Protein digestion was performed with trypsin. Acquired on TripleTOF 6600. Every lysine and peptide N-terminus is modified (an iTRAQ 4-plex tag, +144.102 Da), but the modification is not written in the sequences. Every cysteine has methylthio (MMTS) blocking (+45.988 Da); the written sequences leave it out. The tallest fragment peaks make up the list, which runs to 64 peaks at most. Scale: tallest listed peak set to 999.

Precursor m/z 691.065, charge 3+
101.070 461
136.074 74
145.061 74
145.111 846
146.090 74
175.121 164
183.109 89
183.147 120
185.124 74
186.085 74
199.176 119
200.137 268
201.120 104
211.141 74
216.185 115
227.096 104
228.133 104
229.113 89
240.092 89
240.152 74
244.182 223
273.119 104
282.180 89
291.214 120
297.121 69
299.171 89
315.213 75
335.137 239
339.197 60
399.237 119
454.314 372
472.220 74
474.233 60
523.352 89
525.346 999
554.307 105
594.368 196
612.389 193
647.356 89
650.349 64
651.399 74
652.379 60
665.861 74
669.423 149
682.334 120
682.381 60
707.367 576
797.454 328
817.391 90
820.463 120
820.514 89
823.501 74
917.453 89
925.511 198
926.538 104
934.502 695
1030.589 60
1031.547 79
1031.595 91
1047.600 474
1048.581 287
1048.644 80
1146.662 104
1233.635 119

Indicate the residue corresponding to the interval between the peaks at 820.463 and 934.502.
Gap: 114.039 | Match: asparagine (N) | Residue mass: 114.043

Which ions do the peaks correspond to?
175.121 y1
650.349 y5
820.463 y7
934.502 y8
1047.600 y9
1146.662 y10
244.182 b1
454.314 b3
525.346 b4
612.389 b5
797.454 b7
925.511 b8
594.368 b5-H2O
651.399 b6-H2O
216.185 a1
145.061 internal-SG
200.137 internal-QV-CO
228.133 internal-QV
273.119 internal-SGQ
282.180 internal-PIA
335.137 internal-GNY
101.070 Q immonium
136.074 Y immonium

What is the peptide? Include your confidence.
VPIASGQQVLNIGNYVVR
Chance of being right: 0.99
Competing matches: none close

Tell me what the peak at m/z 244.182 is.
m/z 244.182 = b1; the first residue (V), charge 1+.

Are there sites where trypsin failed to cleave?
No.

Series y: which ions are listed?
y1, y5, y7, y8, y9 and y10.